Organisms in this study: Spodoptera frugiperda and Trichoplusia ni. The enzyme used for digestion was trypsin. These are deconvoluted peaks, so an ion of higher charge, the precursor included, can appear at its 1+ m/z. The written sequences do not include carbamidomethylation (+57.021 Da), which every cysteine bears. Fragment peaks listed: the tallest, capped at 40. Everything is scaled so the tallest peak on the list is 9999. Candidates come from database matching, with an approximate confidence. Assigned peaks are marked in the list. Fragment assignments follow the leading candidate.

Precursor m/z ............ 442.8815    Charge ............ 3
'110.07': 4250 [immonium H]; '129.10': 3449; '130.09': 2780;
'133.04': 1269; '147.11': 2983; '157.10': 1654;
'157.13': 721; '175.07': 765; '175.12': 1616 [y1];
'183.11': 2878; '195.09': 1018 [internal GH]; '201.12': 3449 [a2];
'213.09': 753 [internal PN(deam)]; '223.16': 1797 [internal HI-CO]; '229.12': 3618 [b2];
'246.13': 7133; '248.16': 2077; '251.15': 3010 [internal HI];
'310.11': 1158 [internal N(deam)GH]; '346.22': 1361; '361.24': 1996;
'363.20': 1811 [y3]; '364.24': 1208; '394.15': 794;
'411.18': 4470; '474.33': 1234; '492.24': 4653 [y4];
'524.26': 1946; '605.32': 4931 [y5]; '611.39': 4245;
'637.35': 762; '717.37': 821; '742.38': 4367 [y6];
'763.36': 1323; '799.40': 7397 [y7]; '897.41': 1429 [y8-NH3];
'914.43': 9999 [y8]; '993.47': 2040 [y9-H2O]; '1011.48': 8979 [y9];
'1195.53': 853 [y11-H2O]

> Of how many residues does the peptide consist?
Residue count: 12.

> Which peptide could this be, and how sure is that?
LDSPN(deam)GHIETSR
Match confidence: 99%

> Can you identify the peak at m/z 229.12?
The ion b2 accounts for m/z 229.12: the first 2 residues (LD), charge 1+.

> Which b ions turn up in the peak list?
b2.

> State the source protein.
Protein 4.1 homolog isoform X1 (LOC118277426, A0A9R0DGM8, Spodoptera frugiperda), residues 1268 to 1279 (shared; other genes: 1).

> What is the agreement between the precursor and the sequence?
The calculated m/z is 442.8810, so the error is +1.1 ppm.